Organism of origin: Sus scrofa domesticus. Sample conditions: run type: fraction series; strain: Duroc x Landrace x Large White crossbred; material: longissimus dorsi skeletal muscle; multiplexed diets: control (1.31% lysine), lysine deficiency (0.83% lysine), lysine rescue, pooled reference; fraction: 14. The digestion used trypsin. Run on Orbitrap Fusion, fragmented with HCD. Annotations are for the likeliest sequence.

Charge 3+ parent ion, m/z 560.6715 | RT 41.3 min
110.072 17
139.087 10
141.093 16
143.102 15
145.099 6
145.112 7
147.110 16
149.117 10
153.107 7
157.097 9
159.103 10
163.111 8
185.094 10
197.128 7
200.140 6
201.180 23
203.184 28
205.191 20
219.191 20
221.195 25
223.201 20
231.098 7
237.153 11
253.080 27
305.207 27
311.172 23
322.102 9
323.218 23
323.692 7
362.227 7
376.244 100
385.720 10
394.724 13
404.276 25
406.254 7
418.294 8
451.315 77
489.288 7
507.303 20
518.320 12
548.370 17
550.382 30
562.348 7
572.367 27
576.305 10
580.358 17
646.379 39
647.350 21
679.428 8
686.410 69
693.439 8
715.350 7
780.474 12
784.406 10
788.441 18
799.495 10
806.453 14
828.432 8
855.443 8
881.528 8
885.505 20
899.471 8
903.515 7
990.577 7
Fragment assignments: 451.315 is y1 +K(itraq8) | 550.382 is y2 +V | 679.428 is y3 +E | 780.474 is y4 +T | 881.528 is y5 +T | 376.244 is b1 +(itraq8)-A | 572.367 is b3 +PV | 686.410 is b4 +N | 799.495 is b5 +I | 489.288 is y6-NH3++ | 311.172 is int. PVN
Leading candidate: (itraq8)-APVNITTEVK(itraq8)
Assignment confidence: 99%
Formula: C61[13C]14H130N18[15N]2O22 | Calculated monoisotopic mass: 1679.0079 Da | Mass error: -9.1 ppm | Share of listed intensity explained: 34% | Cleavages seen: 8 of 9 | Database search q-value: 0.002 | Neutral mass: 1678.993 Da | Residues the ladder does not order: P2-V3